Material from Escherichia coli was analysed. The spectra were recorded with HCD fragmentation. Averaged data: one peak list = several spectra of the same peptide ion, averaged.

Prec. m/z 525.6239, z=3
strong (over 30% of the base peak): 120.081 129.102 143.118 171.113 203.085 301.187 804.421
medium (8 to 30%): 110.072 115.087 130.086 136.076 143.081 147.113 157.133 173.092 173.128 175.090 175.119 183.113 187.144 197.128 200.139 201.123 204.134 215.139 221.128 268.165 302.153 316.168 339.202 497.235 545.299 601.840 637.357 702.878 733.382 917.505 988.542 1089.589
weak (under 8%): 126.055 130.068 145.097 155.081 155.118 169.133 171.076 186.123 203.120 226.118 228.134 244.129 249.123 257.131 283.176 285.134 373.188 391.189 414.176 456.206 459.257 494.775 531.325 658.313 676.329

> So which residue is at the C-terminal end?
Lysine (K).

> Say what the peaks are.
a2: 143.12
y7: 804.42
b2: 171.11
y1-H2O: 129.10
int MA: 203.09
y8: 917.51
y1: 147.11
y9: 988.54
y6: 733.38
y10: 1089.59
int MA-CO: 175.09
y1-NH3: 130.09
y10²⁺: 545.30
int TA: 173.09
int LT: 215.14
int LT-H2O: 197.13
y13²⁺: 702.88
int LT-CO: 187.14
y11²⁺: 601.84
int MAL: 316.17
y12²⁺: 637.36
b3: 302.15
int TA-H2O: 155.08
y4: 531.33
y8²⁺: 459.26
int TA-CO: 145.10
y9²⁺: 494.78
y2-H2O: 244.13
b4: 373.19

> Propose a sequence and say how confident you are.
AVMALTALASDRIDK
Probability: 99%
Not ruled out: none close

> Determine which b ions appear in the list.
b2, b3 and b4.

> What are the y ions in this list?
y1, y4, y6, y7, y8, y9, y10, y11, y12 and y13.